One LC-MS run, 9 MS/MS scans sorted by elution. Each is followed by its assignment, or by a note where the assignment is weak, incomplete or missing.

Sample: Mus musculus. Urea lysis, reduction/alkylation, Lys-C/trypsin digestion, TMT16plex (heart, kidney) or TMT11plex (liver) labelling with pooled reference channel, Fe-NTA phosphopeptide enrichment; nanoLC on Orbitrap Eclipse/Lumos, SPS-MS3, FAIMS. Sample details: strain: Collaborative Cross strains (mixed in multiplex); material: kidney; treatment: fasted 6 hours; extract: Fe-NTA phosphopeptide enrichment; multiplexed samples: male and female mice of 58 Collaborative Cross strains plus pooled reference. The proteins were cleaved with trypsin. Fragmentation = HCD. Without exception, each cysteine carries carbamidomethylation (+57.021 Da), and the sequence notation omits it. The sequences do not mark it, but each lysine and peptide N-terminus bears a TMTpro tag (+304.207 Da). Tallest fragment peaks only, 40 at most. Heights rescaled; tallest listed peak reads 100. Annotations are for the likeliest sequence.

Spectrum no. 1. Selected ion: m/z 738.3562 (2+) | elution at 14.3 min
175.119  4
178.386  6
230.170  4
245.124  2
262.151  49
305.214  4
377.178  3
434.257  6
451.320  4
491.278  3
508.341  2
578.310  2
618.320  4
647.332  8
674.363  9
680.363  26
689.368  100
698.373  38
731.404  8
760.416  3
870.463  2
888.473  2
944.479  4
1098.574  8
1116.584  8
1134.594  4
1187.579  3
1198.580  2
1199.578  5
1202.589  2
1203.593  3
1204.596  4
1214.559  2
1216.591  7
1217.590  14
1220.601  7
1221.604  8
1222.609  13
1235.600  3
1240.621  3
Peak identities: y1 +R (175.12), y2 +S (262.15), y3 +D (377.18), y6 +GAI (618.32), y7 +I (731.40), b1 +E (434.26), b2 +G (491.28), b3 +S (578.31), b9 (1214.56), y2-NH3 (245.12), y10-H3PO4 (944.48), b4-H3PO4 (647.33), b5-H3PO4 (760.42), b7-H3PO4 (888.47), b9-H3PO4 (1116.58), parent-H3PO4^2 (689.37), whole tag (305.21)
Ranking:
1. EGSS(ph)IGAIDSR: strong, 95%
Chemical formula: C51[13C]7H100N15[15N]2O25P
Precursor mass error: -0.7 ppm
Share of listed intensity explained: 55%

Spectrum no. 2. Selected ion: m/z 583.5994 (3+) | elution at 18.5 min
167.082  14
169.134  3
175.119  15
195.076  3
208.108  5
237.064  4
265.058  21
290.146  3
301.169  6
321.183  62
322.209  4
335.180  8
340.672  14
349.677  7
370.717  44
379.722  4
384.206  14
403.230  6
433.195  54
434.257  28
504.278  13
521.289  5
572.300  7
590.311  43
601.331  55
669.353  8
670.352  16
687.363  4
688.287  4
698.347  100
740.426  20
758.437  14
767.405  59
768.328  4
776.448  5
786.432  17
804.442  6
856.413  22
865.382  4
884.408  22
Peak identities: y1 +R (175.12), y2 +D (290.15), y3 +L (403.23), y4 +T (504.28), y5 +P (601.33), y5^2 (301.17), y6 +S(ph) (768.33), y7 +P (865.38), y7^2 (433.20), b1 +E (434.26), b2 +S (521.29), b3 +S(ph) (688.29), b5 +PV (884.41), y6-H3PO4 (670.35), y7-H3PO4 (767.41), y7-H3PO4^2 (384.21), b3-H3PO4 (590.31), b4-H3PO4 (687.36), b5-H3PO4 (786.43), a5 (856.41), int S(ph)P-CO (237.06), int S(ph)P (265.06)
Ranking:
1. ESS(ph)PVPS(ph)PTLDR: very strong, 98%
Chemical formula: C62[13C]7H116N16[15N]2O30P2
Precursor mass error: +0.5 ppm
Share of listed intensity explained: 56%

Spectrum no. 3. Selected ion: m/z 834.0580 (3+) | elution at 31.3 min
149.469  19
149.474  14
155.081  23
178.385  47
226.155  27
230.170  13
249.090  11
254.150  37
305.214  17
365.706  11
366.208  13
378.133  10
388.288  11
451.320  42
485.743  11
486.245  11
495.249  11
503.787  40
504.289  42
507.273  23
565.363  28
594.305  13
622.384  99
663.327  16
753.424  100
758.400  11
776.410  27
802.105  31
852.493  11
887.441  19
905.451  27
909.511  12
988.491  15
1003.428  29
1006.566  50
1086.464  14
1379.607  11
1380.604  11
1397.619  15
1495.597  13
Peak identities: y1 +K (451.32), y2 +N (565.36), y3 +G (622.38), y4 +M (753.42), y5 +V (852.49), y6 +G (909.51), y7 +P (1006.57), y7^2 (503.79), b2 +SD (507.27), b3 +S (594.31), b6 +S(ph)LE (1003.43), b4-H3PO4 (663.33), b5-H3PO4 (776.41), b6-H3PO4 (905.45), b7-H2O (1086.46), int PG (155.08), int TM(ox) (249.09), int PGV (254.15), int ETM(ox) (378.13), whole tag (305.21), y7^2+i (504.29)
Ranking:
1. SDSS(ph)LETM(ox)ENPGVMGNK: strong, 95%
Chemical formula: C87[13C]14H169N22[15N]4O40PS2
Precursor mass error: +0.1 ppm
Share of listed intensity explained: 68%

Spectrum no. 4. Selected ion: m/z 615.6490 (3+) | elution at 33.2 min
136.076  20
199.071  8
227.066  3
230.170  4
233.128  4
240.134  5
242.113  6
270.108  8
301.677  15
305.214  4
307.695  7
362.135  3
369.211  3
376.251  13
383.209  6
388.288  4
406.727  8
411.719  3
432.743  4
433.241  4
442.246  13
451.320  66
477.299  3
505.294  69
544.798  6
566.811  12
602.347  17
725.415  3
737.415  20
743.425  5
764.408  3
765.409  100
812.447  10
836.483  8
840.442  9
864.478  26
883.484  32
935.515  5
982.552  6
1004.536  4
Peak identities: y1 +K (451.32), y2^2 +Y (307.70), y3 +E (743.43), b1 +A (376.25), b2 +E (505.29), b3 +P (602.35), b4 +Y (765.41), b5 +V (864.48), b6 +A (935.52), y3-H2O (725.42), y4-H3PO4 (812.45), y4-H3PO4^2 (406.73), y5-H3PO4 (883.48), y5-H3PO4^2 (442.25), y6-H3PO4 (982.55), b7-H3PO4 (1004.54), a2 (477.30), a4 (737.42), a5 (836.48), Y immonium (136.08), whole tag (305.21)
Ranking:
1. AEPYVAS(ph)EYK: very strong, 99%
Chemical formula: C69[13C]14H128N13[15N]4O27P
Precursor mass error: -0.1 ppm
Share of listed intensity explained: 80%

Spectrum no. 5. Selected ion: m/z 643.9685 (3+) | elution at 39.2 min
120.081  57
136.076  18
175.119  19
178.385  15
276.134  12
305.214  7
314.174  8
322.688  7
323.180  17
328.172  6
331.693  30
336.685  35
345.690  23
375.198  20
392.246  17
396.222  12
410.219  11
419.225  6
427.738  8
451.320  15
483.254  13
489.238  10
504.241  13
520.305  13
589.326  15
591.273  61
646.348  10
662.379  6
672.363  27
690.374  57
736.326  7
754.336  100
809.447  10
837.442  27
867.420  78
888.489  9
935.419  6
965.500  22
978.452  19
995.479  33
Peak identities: y1 +R (175.12), y3 +AE (375.20), y4 +E (504.24), y5 +S (591.27), y6 +Y (754.34), y7 +L (867.42), y8 +Q (995.48), b1 +S (392.25), b2 +Q (520.31), b5 +S(ph)TF (935.42), y6-H2O (736.33), y8-NH3 (978.45), y8-H2O^2 (489.24), b3-H3PO4 (589.33), b4-H3PO4 (690.37), b5-H3PO4 (837.44), b6-H3PO4 (965.50), int FQ (276.13), F immonium (120.08), Y immonium (136.08), whole tag (305.21)
Ranking:
1. SQS(ph)TFQLYSEAER: strong, 90%
2. SQST(ph)FQLYSEAER: very weak, 5%
Too few site-determining ions to place the modification firmly.
Chemical formula: C74[13C]7H126N19[15N]2O31P
Precursor mass error: -0.3 ppm
Share of listed intensity explained: 70%

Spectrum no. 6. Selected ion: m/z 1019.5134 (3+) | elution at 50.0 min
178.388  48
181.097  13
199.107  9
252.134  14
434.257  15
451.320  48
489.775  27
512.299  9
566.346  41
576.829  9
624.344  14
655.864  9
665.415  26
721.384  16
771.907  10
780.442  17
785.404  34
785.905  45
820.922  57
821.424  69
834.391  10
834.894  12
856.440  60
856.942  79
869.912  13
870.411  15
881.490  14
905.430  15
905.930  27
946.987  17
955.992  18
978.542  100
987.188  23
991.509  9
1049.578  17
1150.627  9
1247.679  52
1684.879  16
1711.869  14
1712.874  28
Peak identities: y1 +K (451.32), y2 +D (566.35), y3 +V (665.42), y4 +D (780.44), y5 +T (881.49), y6 +P (978.54), y6^2 (489.78), y7 +A (1049.58), y8 +T (1150.63), y9 +P (1247.68), y9^2 (624.34), b1 +E (434.26), b12^2 (834.39), b13^2 +A (869.91), b14^2 +A (905.43), b7-H3PO4^2 (512.30), b12-H3PO4^2 (785.40), b13-H3PO4^2 (820.92), b14-H3PO4 (1711.87), b14-H3PO4^2 (856.44), int PT-H2O (181.10), int PT (199.11), b12-H3PO4^2+i (785.91), b13-H3PO4^2+i (821.42), b12^2+i (834.89), b14-H3PO4^2+i (856.94), b13^2+i (870.41), b14^2+i (905.93), b14-H3PO4+i (1712.87)
Ranking:
1. EGPRPLS(ph)QSAMEAAPTAPTDVDK: strong, 90%
2. EGPRPLSQS(ph)AMEAAPTAPTDVDK: very weak, 5%
Too few site-determining ions to place the modification firmly.
Chemical formula: C115[13C]14H213N30[15N]4O46PS
Precursor mass error: +0.0 ppm
Share of listed intensity explained: 82%

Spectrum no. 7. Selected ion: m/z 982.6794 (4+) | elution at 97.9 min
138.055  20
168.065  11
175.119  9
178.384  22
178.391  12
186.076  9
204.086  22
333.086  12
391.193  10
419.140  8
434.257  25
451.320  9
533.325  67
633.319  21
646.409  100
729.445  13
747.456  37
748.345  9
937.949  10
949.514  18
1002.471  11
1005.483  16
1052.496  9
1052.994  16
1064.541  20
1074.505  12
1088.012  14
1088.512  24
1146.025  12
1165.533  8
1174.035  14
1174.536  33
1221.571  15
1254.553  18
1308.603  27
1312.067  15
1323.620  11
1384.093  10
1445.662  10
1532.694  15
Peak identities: y1 +R (175.12), y3 +SE (391.19), y5 +EL (633.32), y6 +D (748.35), y9 +GSL (1005.48), b1 +E (434.26), b2 +V (533.33), b3 +I (646.41), b4 +T (747.46), b6 +SD (949.51), b7 +D (1064.54), b10 +GSD (1323.62), y10-H3PO4 (1074.51), y11-H3PO4 (1221.57), y12-H3PO4 (1308.60), y13-H3PO4 (1445.66), y14-H3PO4 (1532.69), y19-H3PO4^2 (1052.50), y20-H3PO4^2 (1088.01), y22-H3PO4^2 (1174.04), b4-H2O (729.45), int DCG (333.09), int TSDD (419.14), y19-H3PO4^2+i (1052.99), y20-H3PO4^2+i (1088.51), y22-H3PO4^2+i (1174.54)
Ranking:
1. EVITSDDGSDCGDATELDISHSFS(ph)GSLDELSER: strong, 90%
Chemical formula: C151[13C]7H249N40[15N]2O70PS
Precursor mass error: +0.9 ppm
Share of listed intensity explained: 75%

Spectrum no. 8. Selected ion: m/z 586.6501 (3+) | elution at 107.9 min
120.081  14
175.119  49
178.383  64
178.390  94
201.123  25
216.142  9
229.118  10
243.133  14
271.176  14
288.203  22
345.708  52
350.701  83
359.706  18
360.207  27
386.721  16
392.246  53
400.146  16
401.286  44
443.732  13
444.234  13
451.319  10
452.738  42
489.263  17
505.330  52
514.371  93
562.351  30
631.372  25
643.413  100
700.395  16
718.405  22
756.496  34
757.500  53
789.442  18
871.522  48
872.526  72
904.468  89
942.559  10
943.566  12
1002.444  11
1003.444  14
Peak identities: y1 +R (175.12), y2 +L (288.20), y3 +L (401.29), y4 +L (514.37), y5 +E (643.41), y6 +L (756.50), y7 +D (871.52), y8 +A (942.56), b1 +S (392.25), b2 +L (505.33), b3 +G (562.35), b7 (1002.44), y2-NH3 (271.18), b4-H3PO4 (631.37), b5-H3PO4 (718.41), b6-H3PO4 (789.44), b7-H3PO4 (904.47), int DL-CO (201.12), int DL (229.12), int LE (243.13), b7+i (1003.44)
Ranking:
1. SLGS(ph)SADLELLLR: moderate, 70%
2. SLGSS(ph)ADLELLLR: very weak, 30%
Too few site-determining ions to place the modification firmly.

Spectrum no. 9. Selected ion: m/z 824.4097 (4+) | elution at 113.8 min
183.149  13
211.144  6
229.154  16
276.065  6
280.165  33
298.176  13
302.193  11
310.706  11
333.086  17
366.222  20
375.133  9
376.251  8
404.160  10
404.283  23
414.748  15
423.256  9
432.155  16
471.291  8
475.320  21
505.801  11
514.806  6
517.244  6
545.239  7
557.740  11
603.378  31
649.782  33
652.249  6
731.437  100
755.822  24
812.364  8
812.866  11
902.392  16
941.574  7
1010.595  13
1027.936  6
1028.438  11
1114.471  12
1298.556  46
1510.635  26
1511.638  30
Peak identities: y4 (652.25), y6 +HL (902.39), y8 +PD (1114.47), y8^2 (557.74), y10 +PS (1298.56), y10^2 (649.78), y12 +PD (1510.64), y12^2 (755.82), y13^2 +L (812.36), y17^2 (1027.94), b1 +V (404.28), b2 +A (475.32), b3 +Q (603.38), b4 +Q (731.44), b6 +PL (941.57), b7-H2O (1010.60), int PL-CO (183.15), int PL (211.14), int CD (276.07), int PLS-H2O (280.17), int PLS (298.18), int GCD (333.09), int CDV (375.13), int VGCD (432.16), y13^2+i (812.87), y17^2+i (1028.44), y12+i (1511.64)
Ranking:
1. VAQQPLSLVGCDVLPDPSPDHLY(ph)SFR: strong, 90%
Chemical formula: C138[13C]7H226N35[15N]2O46PS
Precursor mass error: -0.6 ppm
Share of listed intensity explained: 80%